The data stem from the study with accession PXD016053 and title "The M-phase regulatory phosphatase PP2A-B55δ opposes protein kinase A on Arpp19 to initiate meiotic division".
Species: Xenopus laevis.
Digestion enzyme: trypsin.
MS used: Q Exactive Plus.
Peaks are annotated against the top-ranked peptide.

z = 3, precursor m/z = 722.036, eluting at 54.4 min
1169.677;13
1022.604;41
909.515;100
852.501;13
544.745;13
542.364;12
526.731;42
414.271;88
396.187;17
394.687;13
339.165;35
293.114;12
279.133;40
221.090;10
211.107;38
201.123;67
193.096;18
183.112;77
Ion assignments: 193.096 = internal GY-CO, 201.123 = a2, 211.107 = b2-H2O, 221.090 = internal GY, 293.114 = internal YE, 339.165 = b3-H2O, 396.187 = b4-H2O, 414.271 = y4, 542.364 = y5, 852.501 = y7, 909.515 = y8, 1022.604 = y9, 1169.677 = y10
Peptide candidates:
1) EVQGYESTTFLGYFKPGIK (probable, 90%)
PTMs: none
Chemical formula: C102H150N22O30
Calculated monoisotopic mass: 2163.0888 Da
Backbone bonds with an ion: 6 of 18
Observed mass: 2163.086 Da
Order taken from the database: E1-T9, Y13-F14, P16-K19